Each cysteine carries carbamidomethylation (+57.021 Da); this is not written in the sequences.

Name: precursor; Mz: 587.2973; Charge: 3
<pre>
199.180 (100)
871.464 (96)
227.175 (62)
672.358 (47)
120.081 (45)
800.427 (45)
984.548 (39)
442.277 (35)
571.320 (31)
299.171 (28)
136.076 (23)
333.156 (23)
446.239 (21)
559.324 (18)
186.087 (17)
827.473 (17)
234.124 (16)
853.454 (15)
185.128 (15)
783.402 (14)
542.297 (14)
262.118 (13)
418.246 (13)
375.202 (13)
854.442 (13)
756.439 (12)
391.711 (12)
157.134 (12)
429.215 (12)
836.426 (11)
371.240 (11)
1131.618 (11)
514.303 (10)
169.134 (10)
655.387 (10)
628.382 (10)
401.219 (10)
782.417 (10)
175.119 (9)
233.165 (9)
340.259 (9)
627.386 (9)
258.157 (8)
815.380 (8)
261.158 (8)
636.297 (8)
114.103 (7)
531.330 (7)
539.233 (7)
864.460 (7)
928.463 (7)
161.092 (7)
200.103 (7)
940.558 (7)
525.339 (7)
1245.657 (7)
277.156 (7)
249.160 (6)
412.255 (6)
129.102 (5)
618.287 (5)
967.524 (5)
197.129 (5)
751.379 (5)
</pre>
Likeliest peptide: TSAVYNPVIYIMM[Oxidation]NK (prob. 50%); else TSAVYNPVIYIM[Oxidation]MNK (prob. 40%)
Fragment annotation, assuming the first: y1-H2O+ = 129.102 | Imm-Y = 136.076 | a2+ = 161.092 | y2+ = 261.158 | y4+ = 539.233 | b6-H2O+ = 618.287 | b6+ = 636.297 | y6-CH4SO+ = 751.379 | y6+ = 815.380 | y7-CH4SO+ = 864.460 | y7+ = 928.463

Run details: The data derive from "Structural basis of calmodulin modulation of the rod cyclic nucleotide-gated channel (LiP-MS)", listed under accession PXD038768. This one is from Bos taurus. Limited proteolysis coupled to mass spectrometry (LiP-MS) was used to map structural changes in the rod cyclic nucleotide-gated channel when it binds calmodulin, directly in native bovine rod outer segment membranes. Membrane suspensions were incubated with increasing amounts of calmodulin (0-3 ug) and briefly digested with proteinase K (LiP), or mock-treated with water as trypsin-only controls, in quadruplicates. Conditions of this sample: material: rod outer segment membranes. Digestion enzyme: trypsin. For these measurements the instrument was Orbitrap Exploris 480 and fragmentation was done by HCD.